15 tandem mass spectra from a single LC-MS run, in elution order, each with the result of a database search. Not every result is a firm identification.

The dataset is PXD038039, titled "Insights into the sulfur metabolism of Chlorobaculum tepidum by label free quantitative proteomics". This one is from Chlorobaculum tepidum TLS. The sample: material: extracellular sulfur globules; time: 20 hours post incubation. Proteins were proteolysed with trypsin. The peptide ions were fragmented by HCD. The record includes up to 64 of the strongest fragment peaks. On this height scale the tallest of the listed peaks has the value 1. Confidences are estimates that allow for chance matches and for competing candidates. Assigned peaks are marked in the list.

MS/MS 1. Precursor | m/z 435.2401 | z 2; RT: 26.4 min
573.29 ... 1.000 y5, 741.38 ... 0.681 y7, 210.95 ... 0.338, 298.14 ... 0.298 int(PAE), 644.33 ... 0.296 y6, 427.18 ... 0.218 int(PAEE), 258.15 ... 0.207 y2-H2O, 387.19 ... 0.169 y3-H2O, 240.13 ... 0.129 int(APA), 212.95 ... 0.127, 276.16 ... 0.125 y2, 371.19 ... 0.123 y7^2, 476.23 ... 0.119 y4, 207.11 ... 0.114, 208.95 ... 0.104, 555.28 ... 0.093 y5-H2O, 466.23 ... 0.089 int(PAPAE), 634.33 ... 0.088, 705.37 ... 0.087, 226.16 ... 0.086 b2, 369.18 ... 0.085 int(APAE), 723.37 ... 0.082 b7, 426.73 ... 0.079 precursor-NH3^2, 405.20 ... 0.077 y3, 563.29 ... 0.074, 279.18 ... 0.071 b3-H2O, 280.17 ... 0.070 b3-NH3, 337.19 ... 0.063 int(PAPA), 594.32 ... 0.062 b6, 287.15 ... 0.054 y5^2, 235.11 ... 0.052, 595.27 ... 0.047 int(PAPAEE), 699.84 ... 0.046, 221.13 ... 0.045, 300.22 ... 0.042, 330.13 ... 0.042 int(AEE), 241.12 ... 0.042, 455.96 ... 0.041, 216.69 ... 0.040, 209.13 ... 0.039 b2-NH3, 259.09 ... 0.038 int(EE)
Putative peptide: KPAPAEEK, 0.99
Modifications: none
Chemical formula: C38H64N10O13
Monoisotopic mass: 868.4654 Da

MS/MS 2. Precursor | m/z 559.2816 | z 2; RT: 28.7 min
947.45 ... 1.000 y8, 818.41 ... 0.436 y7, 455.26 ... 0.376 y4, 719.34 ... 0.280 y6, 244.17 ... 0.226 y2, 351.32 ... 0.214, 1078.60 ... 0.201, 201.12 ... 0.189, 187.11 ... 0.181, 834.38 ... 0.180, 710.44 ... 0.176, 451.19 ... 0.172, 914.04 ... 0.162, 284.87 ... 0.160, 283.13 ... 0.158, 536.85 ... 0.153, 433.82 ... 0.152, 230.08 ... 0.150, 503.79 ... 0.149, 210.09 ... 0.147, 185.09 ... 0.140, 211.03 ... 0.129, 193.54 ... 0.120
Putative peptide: AVEVM[Dioxidation]TPNPK, 0.90
Modifications: dioxidation on M5
Chemical formula: C47H80N12O17S
Monoisotopic mass: 1116.5485 Da

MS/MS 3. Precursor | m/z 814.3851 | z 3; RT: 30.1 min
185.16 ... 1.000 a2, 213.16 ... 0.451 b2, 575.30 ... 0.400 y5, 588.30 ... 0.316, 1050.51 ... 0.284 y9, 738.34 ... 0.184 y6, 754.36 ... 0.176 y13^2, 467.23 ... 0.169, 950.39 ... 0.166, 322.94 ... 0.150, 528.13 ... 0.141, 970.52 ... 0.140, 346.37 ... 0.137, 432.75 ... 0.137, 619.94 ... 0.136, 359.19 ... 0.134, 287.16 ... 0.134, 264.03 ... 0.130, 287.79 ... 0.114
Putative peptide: VIM[Oxidation]TSGETVEVDNPSKM[Dioxidation]PETTK, 0.40

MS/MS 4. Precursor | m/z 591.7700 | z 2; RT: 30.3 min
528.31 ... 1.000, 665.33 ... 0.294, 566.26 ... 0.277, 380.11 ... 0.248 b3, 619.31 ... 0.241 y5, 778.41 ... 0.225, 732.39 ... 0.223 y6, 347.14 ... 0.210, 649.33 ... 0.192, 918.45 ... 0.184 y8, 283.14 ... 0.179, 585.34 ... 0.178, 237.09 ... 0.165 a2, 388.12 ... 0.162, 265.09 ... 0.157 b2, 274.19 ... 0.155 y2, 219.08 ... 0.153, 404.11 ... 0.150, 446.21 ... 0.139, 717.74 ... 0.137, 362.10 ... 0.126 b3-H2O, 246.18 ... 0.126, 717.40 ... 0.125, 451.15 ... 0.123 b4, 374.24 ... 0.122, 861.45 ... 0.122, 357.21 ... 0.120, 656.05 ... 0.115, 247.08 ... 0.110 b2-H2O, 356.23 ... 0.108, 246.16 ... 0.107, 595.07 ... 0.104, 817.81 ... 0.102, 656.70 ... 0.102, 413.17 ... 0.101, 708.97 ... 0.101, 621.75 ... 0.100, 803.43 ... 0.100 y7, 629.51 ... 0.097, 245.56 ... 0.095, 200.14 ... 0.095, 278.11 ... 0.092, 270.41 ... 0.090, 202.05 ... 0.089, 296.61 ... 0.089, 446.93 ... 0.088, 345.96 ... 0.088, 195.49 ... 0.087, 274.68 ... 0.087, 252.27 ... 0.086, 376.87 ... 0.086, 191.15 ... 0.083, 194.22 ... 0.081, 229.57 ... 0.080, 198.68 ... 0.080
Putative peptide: M[Dioxidation]TDALSEEVR, 0.90
Modifications: dioxidation on M1
Chemical formula: C46H79N13O21S
Monoisotopic mass: 1181.5234 Da

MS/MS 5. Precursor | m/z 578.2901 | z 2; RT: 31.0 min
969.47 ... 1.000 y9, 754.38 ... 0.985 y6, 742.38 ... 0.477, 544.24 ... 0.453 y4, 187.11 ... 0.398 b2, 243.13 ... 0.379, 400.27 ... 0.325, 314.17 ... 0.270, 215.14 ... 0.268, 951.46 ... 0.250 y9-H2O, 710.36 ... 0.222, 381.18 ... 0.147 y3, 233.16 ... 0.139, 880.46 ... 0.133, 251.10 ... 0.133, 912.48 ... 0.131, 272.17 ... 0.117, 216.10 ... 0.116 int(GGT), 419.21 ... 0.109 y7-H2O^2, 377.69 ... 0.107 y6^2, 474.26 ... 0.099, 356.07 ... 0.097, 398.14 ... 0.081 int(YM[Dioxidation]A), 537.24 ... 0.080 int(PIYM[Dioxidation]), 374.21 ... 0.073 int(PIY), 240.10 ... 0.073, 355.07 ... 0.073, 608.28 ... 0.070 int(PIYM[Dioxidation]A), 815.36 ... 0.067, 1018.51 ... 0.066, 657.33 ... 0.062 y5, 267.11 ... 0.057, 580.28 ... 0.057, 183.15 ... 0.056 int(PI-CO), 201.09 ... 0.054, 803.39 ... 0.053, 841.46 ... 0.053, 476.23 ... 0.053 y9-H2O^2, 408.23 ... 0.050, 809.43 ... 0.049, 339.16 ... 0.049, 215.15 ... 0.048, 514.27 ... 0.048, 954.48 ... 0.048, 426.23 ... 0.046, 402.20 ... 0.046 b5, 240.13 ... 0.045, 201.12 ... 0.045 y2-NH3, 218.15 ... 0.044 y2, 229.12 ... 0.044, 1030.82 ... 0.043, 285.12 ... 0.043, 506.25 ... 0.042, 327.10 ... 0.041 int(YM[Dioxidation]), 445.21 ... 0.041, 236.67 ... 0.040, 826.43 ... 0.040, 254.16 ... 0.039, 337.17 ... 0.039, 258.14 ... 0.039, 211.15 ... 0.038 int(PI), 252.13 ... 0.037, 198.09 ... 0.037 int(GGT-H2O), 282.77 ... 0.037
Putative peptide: SVGGTPIYM[Dioxidation]AK, 0.90
Modifications: dioxidation on M9
Chemical formula: C50H82N12O17S
Monoisotopic mass: 1154.5642 Da

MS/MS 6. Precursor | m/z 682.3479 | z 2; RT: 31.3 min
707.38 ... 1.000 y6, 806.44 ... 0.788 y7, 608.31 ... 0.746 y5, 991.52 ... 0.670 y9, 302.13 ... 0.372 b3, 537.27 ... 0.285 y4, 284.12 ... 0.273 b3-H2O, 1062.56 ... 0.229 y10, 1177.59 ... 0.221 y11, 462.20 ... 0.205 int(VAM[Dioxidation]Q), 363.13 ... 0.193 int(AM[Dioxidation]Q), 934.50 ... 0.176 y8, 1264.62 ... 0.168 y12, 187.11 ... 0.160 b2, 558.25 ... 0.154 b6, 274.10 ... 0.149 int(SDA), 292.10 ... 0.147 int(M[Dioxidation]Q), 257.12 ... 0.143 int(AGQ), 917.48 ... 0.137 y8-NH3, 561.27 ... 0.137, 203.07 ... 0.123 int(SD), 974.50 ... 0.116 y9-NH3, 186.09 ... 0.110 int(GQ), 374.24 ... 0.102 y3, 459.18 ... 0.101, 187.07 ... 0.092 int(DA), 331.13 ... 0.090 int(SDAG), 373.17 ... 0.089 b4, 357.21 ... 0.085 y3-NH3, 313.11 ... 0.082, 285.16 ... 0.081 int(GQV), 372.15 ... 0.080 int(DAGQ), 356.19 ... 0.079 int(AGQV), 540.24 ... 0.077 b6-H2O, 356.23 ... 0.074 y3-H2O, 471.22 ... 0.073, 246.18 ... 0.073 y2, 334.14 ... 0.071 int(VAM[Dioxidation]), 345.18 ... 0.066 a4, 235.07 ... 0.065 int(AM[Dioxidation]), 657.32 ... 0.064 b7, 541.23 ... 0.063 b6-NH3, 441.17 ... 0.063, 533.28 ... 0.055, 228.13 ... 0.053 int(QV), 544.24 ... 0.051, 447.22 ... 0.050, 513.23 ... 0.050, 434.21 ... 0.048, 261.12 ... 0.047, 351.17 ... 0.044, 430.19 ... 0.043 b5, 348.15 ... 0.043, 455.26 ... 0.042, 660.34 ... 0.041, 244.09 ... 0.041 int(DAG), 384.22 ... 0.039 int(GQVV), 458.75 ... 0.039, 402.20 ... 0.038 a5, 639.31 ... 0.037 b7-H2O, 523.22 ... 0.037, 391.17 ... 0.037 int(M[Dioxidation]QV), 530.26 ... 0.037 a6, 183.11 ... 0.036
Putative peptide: VSDAGQVVAM[Dioxidation]QVK, 0.90
Modifications: dioxidation on M10
Chemical formula: C56H98N16O21S
Monoisotopic mass: 1362.6813 Da

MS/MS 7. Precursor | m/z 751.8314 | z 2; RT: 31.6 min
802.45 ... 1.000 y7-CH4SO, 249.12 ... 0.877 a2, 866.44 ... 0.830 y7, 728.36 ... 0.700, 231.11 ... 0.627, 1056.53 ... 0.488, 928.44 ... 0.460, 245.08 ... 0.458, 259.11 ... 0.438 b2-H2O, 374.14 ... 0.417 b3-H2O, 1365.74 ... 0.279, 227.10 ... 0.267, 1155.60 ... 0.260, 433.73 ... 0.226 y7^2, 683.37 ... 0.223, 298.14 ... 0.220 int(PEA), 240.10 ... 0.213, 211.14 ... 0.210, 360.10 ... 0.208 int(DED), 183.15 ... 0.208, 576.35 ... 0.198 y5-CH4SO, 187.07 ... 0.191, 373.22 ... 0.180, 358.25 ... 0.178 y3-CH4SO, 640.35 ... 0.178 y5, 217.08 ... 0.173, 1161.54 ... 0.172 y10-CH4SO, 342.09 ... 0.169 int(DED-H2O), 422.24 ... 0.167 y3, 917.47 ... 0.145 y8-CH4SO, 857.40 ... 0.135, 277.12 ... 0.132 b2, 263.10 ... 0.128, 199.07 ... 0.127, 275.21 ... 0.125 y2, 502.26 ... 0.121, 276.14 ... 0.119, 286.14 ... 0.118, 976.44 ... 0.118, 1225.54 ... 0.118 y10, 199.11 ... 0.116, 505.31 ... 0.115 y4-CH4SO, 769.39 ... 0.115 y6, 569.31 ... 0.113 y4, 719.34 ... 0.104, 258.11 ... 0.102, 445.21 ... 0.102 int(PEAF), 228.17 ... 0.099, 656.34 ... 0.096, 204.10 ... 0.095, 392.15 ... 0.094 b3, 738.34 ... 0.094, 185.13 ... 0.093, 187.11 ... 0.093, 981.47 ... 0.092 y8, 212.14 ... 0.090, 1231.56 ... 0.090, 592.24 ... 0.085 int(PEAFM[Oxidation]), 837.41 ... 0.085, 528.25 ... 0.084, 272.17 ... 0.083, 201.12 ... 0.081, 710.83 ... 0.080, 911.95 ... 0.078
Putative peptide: EFDEDPEAFM[Oxidation]KK at M+1, 0.99
Modifications: oxidation on M10
Chemical formula: C66H96N14O24S
Monoisotopic mass: 1500.6443 Da

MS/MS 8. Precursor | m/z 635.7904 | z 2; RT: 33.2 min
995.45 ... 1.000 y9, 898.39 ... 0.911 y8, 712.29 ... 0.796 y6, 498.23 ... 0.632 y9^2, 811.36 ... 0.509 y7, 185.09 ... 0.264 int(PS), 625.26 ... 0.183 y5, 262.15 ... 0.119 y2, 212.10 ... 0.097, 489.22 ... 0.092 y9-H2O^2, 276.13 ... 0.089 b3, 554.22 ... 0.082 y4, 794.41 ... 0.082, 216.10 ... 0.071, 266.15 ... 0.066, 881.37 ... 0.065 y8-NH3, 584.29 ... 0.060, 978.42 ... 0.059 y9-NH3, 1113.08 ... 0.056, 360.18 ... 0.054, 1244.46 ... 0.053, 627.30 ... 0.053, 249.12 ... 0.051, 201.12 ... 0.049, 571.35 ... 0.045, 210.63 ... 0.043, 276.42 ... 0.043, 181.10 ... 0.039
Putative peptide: AGFPSVSAM[Dioxidation]ESR, 0.85
Modifications: dioxidation on M9
Chemical formula: C52H83N15O20S
Monoisotopic mass: 1269.5660 Da

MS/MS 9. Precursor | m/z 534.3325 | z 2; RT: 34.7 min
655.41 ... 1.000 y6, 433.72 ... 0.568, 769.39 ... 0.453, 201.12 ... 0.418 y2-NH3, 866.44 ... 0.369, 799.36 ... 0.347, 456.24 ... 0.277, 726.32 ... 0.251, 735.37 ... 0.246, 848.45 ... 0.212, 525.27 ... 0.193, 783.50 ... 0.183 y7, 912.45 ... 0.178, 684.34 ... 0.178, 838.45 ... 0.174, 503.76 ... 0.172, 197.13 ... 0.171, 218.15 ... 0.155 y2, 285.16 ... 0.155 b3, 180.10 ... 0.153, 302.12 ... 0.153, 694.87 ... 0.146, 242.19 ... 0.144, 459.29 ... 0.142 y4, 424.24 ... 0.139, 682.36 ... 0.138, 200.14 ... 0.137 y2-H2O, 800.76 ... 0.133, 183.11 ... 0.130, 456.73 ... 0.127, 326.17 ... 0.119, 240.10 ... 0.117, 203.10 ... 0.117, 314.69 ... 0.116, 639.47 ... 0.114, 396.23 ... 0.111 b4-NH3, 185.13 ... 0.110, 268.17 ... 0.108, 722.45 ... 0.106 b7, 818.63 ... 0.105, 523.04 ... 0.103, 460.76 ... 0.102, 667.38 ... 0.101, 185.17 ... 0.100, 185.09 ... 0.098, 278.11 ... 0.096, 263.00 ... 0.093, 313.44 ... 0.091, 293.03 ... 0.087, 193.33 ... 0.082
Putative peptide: GNIKPVLQAK, 0.99
Modifications: none
Chemical formula: C48H86N14O13
Monoisotopic mass: 1066.6499 Da

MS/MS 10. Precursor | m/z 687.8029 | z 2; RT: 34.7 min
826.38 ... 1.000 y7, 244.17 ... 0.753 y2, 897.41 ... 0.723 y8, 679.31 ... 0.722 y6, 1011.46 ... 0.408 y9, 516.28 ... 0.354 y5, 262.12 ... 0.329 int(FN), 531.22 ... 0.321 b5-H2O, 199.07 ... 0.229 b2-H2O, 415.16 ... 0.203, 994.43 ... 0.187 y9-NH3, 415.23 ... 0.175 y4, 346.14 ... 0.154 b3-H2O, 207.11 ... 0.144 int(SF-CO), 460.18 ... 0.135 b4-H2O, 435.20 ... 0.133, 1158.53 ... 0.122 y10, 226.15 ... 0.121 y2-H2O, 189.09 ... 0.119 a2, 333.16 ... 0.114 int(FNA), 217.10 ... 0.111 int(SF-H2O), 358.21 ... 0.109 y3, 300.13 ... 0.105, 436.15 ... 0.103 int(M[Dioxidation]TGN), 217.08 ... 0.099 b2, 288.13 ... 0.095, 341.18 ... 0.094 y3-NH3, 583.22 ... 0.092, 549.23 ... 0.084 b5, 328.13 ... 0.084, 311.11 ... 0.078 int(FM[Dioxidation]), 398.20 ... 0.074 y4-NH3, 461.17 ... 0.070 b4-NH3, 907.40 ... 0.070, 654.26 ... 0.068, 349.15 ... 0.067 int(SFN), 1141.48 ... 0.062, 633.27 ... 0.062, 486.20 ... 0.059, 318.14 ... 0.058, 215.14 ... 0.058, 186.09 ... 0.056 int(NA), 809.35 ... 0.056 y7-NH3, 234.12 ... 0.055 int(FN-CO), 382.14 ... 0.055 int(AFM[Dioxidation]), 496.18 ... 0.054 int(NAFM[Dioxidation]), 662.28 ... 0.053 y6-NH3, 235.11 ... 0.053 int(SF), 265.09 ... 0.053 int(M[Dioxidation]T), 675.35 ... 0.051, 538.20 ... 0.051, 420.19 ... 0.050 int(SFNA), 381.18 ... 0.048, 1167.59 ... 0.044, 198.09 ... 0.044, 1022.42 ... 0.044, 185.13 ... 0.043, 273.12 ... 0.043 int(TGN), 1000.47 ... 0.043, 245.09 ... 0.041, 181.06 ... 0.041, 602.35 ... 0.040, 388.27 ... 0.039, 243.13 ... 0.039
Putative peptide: ESFNAFM[Dioxidation]TGNPK, 0.90
Modifications: dioxidation on M7
Chemical formula: C59H87N15O21S
Monoisotopic mass: 1373.5922 Da

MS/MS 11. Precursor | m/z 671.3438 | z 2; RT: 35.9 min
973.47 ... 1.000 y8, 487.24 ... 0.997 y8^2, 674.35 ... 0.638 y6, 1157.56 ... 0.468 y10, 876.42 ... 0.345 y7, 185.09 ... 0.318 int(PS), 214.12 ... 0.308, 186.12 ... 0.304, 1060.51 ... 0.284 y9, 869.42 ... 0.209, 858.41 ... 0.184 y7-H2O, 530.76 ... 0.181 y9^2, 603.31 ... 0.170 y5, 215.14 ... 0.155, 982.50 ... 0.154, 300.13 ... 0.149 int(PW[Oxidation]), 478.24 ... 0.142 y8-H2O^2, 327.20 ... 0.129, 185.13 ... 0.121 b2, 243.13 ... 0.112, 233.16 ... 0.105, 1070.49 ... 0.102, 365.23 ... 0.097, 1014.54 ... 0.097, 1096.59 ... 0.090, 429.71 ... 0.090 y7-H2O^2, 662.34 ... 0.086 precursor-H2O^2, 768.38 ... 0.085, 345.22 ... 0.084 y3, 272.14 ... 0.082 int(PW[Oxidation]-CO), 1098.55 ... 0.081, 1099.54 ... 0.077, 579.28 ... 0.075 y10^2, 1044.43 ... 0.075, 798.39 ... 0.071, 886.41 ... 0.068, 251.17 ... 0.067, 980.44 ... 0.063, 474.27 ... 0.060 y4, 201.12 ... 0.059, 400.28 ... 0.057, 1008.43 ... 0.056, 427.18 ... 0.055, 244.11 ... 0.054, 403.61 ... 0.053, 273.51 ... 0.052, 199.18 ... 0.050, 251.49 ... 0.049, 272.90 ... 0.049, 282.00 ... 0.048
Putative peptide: ALPSPW[Oxidation]AEEVAR, 0.75

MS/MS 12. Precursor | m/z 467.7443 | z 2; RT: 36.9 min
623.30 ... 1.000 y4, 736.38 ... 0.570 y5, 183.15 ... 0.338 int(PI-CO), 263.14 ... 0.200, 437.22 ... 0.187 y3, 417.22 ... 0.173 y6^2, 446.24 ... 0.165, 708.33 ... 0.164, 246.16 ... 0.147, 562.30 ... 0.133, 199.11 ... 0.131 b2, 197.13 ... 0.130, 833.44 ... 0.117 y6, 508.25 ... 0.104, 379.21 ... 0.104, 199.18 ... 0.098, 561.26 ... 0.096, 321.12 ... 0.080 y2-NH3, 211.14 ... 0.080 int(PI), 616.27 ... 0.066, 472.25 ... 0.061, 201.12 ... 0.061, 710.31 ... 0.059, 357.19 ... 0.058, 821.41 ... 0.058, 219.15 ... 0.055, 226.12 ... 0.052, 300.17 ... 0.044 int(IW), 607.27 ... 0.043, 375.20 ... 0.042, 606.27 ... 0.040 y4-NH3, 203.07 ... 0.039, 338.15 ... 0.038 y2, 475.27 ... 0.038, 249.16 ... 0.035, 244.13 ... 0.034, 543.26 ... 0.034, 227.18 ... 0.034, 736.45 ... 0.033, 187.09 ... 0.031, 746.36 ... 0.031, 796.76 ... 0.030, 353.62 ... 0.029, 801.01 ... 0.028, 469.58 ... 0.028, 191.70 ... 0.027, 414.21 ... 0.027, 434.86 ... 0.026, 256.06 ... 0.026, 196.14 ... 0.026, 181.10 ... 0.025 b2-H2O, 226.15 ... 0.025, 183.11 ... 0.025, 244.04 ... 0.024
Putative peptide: TPIWVM[Dioxidation]R, 0.90
Modifications: dioxidation on M6
Chemical formula: C42H67N11O11S
Monoisotopic mass: 933.4742 Da

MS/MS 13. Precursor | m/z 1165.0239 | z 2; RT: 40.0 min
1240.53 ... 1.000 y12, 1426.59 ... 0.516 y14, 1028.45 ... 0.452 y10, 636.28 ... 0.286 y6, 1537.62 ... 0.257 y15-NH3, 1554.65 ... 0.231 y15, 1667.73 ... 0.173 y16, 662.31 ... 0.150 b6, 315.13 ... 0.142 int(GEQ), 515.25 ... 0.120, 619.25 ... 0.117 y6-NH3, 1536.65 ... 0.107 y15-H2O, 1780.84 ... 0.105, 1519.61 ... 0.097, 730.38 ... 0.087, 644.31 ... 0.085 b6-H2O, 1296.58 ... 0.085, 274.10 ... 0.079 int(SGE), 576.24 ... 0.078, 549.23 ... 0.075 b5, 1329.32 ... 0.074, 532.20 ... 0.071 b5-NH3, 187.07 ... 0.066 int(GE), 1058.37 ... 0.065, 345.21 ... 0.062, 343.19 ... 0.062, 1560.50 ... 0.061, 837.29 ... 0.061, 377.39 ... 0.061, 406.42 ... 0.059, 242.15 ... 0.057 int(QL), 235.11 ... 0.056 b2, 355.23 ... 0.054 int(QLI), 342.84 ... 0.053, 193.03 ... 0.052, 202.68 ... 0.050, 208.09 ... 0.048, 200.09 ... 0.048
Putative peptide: FSGEQLIQGEPDASSFP[Oxidation]SGGM[Oxidation]R, 0.35

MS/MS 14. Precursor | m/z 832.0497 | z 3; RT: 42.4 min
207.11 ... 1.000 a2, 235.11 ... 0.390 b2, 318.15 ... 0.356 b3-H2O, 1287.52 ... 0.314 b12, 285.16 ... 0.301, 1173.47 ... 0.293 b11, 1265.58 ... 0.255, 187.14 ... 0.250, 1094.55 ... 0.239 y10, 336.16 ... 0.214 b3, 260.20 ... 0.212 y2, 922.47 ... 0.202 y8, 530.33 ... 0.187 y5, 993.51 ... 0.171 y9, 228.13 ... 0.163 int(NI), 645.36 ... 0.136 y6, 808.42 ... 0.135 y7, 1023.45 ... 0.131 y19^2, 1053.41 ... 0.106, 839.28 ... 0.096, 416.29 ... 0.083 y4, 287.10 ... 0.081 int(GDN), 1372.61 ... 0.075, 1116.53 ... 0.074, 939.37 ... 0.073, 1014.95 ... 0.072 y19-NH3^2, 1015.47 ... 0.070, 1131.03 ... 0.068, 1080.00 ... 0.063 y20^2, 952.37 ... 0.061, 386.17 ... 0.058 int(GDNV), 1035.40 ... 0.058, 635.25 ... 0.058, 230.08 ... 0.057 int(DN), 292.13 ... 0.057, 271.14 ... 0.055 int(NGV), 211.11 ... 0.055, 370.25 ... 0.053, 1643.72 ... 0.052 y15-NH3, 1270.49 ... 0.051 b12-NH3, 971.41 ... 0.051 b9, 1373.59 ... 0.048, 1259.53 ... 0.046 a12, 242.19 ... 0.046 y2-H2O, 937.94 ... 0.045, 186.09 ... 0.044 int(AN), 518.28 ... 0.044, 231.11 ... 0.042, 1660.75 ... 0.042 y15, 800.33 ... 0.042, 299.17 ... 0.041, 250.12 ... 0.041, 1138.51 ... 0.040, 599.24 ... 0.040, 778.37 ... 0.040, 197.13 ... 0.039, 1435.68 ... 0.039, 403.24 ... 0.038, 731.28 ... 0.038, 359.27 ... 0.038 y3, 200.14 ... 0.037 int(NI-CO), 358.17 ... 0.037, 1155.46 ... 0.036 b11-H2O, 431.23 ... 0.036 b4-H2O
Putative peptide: SFTIGDNVDSDNITANYDNGVLK + a sodium ion in place of a proton (+21.982 Da) (site open), 0.90

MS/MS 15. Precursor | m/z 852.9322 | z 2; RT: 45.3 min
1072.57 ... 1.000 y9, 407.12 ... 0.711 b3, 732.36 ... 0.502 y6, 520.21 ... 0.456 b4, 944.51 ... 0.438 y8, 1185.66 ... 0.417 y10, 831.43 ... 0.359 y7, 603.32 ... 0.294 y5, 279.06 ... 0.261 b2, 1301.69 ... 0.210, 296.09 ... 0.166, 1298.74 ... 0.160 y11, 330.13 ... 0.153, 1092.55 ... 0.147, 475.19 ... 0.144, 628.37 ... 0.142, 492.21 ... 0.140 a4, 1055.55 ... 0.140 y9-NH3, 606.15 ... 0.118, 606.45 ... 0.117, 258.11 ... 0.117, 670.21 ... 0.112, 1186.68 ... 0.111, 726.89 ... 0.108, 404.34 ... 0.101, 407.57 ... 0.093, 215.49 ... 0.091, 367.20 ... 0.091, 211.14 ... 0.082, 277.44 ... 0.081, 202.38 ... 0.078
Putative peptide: M[Dioxidation]DQLIQLVEATQQR, 0.85
Modifications: dioxidation on M1
Chemical formula: C70H121N21O26S
Monoisotopic mass: 1703.8512 Da